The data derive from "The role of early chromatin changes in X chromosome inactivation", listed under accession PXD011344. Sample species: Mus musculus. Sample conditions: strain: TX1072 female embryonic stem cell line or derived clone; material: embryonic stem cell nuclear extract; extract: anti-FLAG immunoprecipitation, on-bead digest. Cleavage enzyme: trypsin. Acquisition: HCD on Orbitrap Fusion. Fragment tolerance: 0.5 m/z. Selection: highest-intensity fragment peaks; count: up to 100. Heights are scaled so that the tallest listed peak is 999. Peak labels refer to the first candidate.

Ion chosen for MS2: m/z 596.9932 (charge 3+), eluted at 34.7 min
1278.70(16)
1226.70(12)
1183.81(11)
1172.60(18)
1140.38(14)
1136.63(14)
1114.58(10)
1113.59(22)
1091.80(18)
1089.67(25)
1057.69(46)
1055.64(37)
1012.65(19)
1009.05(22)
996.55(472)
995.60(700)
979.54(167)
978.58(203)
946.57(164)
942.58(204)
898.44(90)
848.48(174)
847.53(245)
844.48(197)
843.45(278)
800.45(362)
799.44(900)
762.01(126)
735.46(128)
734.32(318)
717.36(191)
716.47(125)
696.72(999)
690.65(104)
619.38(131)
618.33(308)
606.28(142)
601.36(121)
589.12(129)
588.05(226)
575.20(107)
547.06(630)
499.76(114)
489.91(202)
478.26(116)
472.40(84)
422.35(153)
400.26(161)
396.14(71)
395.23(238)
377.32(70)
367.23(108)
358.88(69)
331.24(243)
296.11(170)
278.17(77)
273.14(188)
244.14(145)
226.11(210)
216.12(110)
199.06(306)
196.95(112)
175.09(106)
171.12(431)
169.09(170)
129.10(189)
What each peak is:
331.24 y(3) +PSK
478.26 y(4) +F
606.28 y(5) +Q
734.32 y(6) +Q
847.53 y(7) +I
946.57 y(8) +V
226.11 b(2) +KP
618.33 b(6)
843.45 b(8) +PQ
422.35 b(8)^2+
942.58 b(9) +V
1055.64 b(10) +I
129.10 y(1)-H2O
216.12 y(2)-H2O
716.47 y(6)-H2O
717.36 y(6)-NH3
1057.69 y(9)-NH3
601.36 b(6)-NH3
619.38 b(6) M+1
735.46 y(6) M+1
Top candidate: KPAGYTPQVIQQFPSK
Match confidence: secure, 99%
Other contenders: none
PTMs: none | Elemental formula: C83H129N21O23 | Error: +0.4 ppm | Share of listed intensity explained: 29% | Cleavages seen: 8 of 15 | Precursor neutral mass: 1787.958 Da | Order taken from the database: K1-P2, A3-T6, P7-Q8, P14-K16